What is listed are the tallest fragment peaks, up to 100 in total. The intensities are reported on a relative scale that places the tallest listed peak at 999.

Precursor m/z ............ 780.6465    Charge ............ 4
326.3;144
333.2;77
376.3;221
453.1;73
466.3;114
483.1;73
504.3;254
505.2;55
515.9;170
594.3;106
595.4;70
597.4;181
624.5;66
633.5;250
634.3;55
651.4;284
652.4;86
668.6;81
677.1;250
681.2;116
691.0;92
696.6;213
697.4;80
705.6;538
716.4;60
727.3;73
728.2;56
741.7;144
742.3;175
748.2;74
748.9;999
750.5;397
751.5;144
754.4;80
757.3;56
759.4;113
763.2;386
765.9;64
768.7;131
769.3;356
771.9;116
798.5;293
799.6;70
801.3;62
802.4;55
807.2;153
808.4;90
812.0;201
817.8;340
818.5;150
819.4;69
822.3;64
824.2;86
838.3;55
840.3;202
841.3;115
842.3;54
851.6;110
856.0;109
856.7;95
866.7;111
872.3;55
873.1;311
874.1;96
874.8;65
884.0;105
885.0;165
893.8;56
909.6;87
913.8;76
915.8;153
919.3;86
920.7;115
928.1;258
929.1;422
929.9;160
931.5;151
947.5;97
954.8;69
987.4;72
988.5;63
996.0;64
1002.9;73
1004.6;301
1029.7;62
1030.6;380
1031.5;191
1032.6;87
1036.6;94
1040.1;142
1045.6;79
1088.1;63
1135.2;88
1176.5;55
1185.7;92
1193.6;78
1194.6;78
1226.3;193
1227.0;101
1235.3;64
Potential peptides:
1. (tmt)-ANQQFLVYC(cam)EIDGSGNGWTVFQK(tmt), confident, 99%
Formula: C135[13C]8H213N33[15N]2O41S; Calculated monoisotopic mass: 3118.5588 Da; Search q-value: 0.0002; Protein match: Fibrinogen gamma chain (FGG, P02679); Residues: 200-222; Taxon: Homo sapiens; Observed mass: 3118.557 Da
Peaks accounted for:
- y3++, 326.3
- y1, 376.3
- y2, 504.3
- y2 M+1, 505.2
- y3, 651.4
- y3 M+1, 652.4
- y11++, 705.6
- y4, 750.5
- y4 M+1, 751.5
- y12++, 763.2
- b11++, 798.5
- b5, 818.5
- y5, 851.6
- b12++, 856.0
- y14++, 884.0
- b14++, 928.1
- b6, 931.5
- b15-H2O++, 947.5
- b16-H2O++, 1004.6
- b7, 1030.6
- b7 M+1, 1031.5
- y16++, 1045.6
- b18++, 1135.2
- b19++, 1185.7
- b8, 1193.6
- b20-H2O++, 1226.3
- b20++, 1235.3

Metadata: Taxon: Homo sapiens. Brain capillaries lysed in DDM buffer, sonicated, reduced/alkylated, TCA-precipitated, LysC/trypsin digested, TMT 10-plex labelled, pooled, high-pH reversed-phase fractionated into 8 fractions; LC-MS2/MS3 on Orbitrap Fusion. The proteins were cleaved with trypsin. Data were collected with CID fragmentation on Orbitrap Fusion. MS2 resolution: low (0.5 m/z tolerance).